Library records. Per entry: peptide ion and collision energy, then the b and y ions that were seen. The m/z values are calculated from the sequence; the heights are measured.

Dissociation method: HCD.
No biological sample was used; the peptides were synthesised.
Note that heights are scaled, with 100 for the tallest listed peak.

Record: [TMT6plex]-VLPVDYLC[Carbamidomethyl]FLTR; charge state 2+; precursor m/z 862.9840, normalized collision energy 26
1449.801 : 2 = b10
1396.729 : 31 = y11
1336.717 : 3 = b9
1283.645 : 74 = y10
1189.649 : 4 = b8
1186.593 : 3 = y9
1087.524 : 5 = y8
1029.618 : 6 = b7
972.497 : 46 = y7
916.534 : 5 = b6
809.434 : 2 = y6
753.471 : 49 = b5
698.868 : 6 = y11++
696.350 : 3 = y5
642.326 : 4 = y10++
638.444 : 6 = b4
539.375 : 2 = b3
536.319 : 2 = y4
442.323 : 100 = b2
389.251 : 2 = y3
329.239 : 66 = b1
276.167 : 2 = y2
175.119 : 10 = y1

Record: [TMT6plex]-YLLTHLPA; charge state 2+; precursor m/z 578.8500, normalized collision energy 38
970.592 : 3 = b6
857.508 : 19 = b5
720.449 : 93 = b4
619.402 : 37 = b3
506.318 : 21 = b2
429.258 : 23 = b5++
393.234 : 14 = b1
300.192 : 5 = y3
187.108 : 100 = y2

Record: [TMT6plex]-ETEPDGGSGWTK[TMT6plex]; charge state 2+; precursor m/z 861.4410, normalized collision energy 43
1133.579 : 21 = y9
1059.479 : 10 = b9
1036.526 : 8 = y8
1002.458 : 4 = b8
921.499 : 41 = y7
915.426 : 6 = b7
864.478 : 8 = y6
858.404 : 6 = b6
807.456 : 7 = y5
801.383 : 41 = b5
720.424 : 14 = y4
686.356 : 3 = b4
663.403 : 12 = y3
589.303 : 69 = b3
477.323 : 52 = y2
460.260 : 65 = b2
376.276 : 69 = y1
359.213 : 100 = b1

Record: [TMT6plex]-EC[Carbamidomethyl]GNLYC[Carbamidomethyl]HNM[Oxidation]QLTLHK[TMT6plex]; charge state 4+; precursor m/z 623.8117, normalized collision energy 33
1126.486 : 8 = b7
990.452 : 2 = b14++
966.455 : 14 = b6
933.910 : 4 = b13++
883.387 : 8 = b12++
845.424 : 6 = y11++
840.550 : 4 = y5
826.844 : 22 = b11++
803.392 : 45 = b5
763.892 : 16 = y10++
762.815 : 14 = b10++
727.466 : 22 = y4
690.308 : 69 = b4
689.297 : 20 = b9++
683.877 : 24 = y9++
632.276 : 8 = b8++
626.419 : 33 = y3
615.347 : 20 = y8++
601.646 : 4 = y12+++
576.265 : 8 = b3
563.952 : 4 = y11+++
558.326 : 6 = y7++
519.243 : 8 = b2
513.335 : 100 = y2
484.808 : 2 = y6++
456.254 : 10 = y9+++
420.779 : 4 = y5++
376.276 : 78 = y1
364.237 : 10 = y4++
359.213 : 6 = b1
313.713 : 18 = y3++
257.171 : 100 = y2++

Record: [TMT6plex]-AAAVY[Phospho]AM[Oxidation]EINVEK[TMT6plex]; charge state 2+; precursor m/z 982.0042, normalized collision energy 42
960.556 : 7 = y6
856.417 : 16 = b6
831.514 : 11 = y5
785.380 : 24 = b5
718.430 : 23 = y4
604.387 : 16 = y3
542.350 : 60 = b4
505.318 : 34 = y2
443.282 : 100 = b3
376.276 : 54 = y1
372.244 : 78 = b2
301.207 : 62 = b1

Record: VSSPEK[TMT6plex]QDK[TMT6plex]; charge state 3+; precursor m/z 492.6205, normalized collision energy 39
688.893 : 41 = y8++
645.377 : 46 = y7++
619.361 : 26 = y3
601.861 : 100 = y6++
553.335 : 48 = y5++
491.303 : 30 = y2
488.813 : 78 = y4++
376.276 : 53 = y1
187.108 : 7 = b2